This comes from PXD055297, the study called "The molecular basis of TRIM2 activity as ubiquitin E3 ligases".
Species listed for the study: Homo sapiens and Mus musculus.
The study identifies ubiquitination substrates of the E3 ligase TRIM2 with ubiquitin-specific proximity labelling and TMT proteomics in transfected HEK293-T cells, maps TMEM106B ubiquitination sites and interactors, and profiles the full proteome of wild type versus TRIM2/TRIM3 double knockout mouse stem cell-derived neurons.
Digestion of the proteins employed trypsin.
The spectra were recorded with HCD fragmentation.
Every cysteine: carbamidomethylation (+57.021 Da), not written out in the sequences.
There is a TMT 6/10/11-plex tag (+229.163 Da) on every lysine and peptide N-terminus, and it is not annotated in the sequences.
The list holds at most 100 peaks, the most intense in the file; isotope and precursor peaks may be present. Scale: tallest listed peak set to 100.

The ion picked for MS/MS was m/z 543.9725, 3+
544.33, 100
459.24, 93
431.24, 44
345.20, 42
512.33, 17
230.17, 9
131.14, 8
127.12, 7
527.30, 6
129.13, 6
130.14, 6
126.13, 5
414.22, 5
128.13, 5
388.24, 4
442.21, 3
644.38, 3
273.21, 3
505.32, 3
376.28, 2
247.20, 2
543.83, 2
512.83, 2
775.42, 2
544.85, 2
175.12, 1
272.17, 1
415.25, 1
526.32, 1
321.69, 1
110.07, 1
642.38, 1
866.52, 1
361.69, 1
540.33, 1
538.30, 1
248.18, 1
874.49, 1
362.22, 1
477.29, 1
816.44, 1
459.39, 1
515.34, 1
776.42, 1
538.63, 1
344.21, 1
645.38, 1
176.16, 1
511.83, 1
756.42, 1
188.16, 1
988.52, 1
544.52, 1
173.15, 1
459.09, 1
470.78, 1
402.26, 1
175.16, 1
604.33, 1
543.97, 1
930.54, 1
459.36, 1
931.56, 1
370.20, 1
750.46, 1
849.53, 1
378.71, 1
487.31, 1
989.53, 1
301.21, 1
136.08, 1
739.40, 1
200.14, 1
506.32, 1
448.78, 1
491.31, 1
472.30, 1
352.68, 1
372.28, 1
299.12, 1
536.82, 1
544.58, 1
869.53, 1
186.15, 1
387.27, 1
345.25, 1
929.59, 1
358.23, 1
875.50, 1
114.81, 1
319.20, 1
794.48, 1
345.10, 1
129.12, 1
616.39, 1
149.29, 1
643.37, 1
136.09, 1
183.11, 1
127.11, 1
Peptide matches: {"ATLEMVNHEK": "90%"}
Modifications: only the fixed ones; Bond coverage: 9 of 9; Observed mass: 1628.896 Da
Explained peaks: 230.17 is whole tag, 131.14 is reporter, 127.12 is reporter, 129.13 is reporter, 130.14 is reporter, 126.13 is reporter, 128.13 is reporter, 644.38 is b4, 273.21 is a1, 505.32 is y2, 376.28 is y1, 775.42 is b5, 321.69 is y3++, 110.07 is Imm-H, 642.38 is y3, 538.30 is precursor-NH3+++, 874.49 is b6, 515.34 is b3, 776.42 is b5 iso1, 538.63 is precursor-NH3+++ iso1, 645.38 is b4 iso1, 756.42 is y4, 988.52 is b7, 402.26 is b2, 543.97 is precursor+++, 370.20 is y4-NH3++, 378.71 is y4++, 989.53 is b7 iso1, 301.21 is b1, 739.40 is y4-NH3, 506.32 is y2 iso1, 616.39 is a4